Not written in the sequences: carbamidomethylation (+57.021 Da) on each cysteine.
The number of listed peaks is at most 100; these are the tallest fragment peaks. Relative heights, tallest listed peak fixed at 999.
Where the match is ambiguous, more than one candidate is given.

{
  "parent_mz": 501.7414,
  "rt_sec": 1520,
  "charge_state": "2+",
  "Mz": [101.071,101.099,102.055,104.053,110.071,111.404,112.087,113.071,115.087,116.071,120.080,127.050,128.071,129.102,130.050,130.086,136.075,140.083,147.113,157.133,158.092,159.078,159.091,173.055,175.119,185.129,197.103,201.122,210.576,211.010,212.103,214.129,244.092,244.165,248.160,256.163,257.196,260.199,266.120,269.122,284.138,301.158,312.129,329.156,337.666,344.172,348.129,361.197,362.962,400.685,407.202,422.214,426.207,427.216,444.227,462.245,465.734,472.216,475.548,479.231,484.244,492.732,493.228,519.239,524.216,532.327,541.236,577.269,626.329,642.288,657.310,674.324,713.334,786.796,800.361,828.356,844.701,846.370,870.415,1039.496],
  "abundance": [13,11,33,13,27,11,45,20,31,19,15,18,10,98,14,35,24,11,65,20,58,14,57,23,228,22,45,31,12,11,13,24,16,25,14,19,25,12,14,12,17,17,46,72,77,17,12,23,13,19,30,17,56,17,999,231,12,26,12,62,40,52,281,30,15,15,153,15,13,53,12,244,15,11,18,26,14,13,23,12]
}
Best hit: N[Deamidated]GRPDTWR
Est. probability: 99%
Modified residues: deamidation on N1
Chemical formula: C42H63N15O14
Monoisotopic mass: 1001.4679 Da
Mass error: +0.4 ppm
Intensity explained: 71%
Cleavages seen: 7 of 7
Identified fragments: 175.119 y_1, 361.197 y_2, 462.245 y_3, 577.269 y_4, 674.324 y_5, 337.666 y_5++, 444.227 y_7++, 173.055 b_2, 329.156 b_3, 426.207 b_4, 541.236 b_5, 642.288 b_6, 828.356 b_7, 158.092 y_1-NH3, 344.172 y_2-NH3, 407.202 y_6-NH3++, 870.415 y_7-NH3, 312.129 b_3-NH3, 301.158 a_3, 492.732 p-H2O++, 493.228 p-NH3++, 214.129 internal GR, 112.087 Imm-R-NH3, 159.091 Imm-W

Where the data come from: The sample was sourced from Marchantia polymorpha. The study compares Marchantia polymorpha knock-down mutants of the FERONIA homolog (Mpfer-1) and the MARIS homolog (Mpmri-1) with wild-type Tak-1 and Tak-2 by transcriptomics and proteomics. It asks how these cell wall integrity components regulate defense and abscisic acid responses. The sample: run type: fraction series; material: thallus with rhizoids; pooled conditions: Tak-1, Tak-2, Mpfer-1, Mpmri-1; extract: strong cation exchange fractionation; fraction: SCX fraction 7. Peptides were generated by digestion with trypsin. MS/MS on Q Exactive Plus, fragmentation by HCD.